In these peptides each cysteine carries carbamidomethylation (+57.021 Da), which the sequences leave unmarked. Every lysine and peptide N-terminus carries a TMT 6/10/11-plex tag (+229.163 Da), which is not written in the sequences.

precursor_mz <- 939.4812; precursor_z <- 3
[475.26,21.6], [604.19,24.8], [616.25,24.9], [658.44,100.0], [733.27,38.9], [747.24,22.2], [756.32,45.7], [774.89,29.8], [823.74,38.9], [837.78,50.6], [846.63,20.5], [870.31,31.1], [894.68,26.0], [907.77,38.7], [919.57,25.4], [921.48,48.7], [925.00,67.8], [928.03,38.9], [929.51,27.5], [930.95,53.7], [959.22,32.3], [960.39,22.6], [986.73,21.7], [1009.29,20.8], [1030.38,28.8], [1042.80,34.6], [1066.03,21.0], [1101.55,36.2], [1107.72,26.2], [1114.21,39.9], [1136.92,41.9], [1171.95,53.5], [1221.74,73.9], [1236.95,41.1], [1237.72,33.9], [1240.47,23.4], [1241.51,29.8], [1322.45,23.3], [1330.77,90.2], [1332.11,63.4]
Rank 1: no confident match
Observed mass: 2815.422 Da

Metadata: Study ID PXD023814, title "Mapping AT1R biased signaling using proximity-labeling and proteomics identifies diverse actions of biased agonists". Derived from Homo sapiens. Sample conditions: material: cells (streptavidin-enriched proximity-labeled proteins); genotype: doxycycline-inducible AT1R-APEX overexpression; extract: biotin-streptavidin enrichment; method: TMT multiplexed labeling, Orbitrap. The sample was digested using trypsin. Fragmentation was carried out by CID. Fragment m/z values are accurate only to about 0.5.